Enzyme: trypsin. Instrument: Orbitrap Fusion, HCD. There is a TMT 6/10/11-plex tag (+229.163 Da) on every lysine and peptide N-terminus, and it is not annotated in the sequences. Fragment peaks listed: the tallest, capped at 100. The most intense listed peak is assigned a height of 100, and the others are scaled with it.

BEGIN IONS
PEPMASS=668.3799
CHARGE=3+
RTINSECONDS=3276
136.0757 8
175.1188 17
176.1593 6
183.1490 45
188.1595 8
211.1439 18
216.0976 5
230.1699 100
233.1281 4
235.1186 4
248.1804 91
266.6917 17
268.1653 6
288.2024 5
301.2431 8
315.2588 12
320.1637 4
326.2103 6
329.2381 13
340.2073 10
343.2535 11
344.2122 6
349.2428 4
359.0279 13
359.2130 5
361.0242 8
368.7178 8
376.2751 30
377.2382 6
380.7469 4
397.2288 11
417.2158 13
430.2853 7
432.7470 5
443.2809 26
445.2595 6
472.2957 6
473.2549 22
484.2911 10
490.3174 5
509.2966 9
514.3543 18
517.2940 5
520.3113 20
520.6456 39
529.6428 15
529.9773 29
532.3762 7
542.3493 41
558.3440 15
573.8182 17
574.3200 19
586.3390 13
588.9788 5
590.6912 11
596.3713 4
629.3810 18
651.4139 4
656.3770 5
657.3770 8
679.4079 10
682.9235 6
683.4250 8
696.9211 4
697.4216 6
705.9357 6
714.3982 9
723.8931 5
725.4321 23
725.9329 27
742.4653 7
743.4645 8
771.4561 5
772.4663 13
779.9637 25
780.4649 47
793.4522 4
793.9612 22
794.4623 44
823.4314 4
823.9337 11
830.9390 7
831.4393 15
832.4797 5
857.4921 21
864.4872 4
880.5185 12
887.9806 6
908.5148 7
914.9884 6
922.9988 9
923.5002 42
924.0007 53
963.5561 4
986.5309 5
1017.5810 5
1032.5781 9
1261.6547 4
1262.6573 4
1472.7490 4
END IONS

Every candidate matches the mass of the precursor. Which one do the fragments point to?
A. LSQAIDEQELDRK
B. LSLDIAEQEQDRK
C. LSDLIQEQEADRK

A. The number of matched b and y ions is 16 for A, 7 for B and 6 for C.

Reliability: 99%
Fragment annotation: 376.2751 y1; 532.3762 y2; 266.6917 y2^2+; 380.7469 y4^2+; 1017.5810 y6; 509.2966 y6^2+; 573.8182 y7^2+; 1261.6547 y8; 830.9390 y12^2+; 343.2535 b1; 430.2853 b2; 558.3440 b3; 629.3810 b4; 742.4653 b5; 857.4921 b6; 986.5309 b7; 743.4645 y4-NH3; 725.4321 b5-NH3; 315.2588 a1; 230.1699 cleaved tag; 574.3200 y7^2+ isotope; 831.4393 y12^2+ isotope; 1262.6573 y8 isotope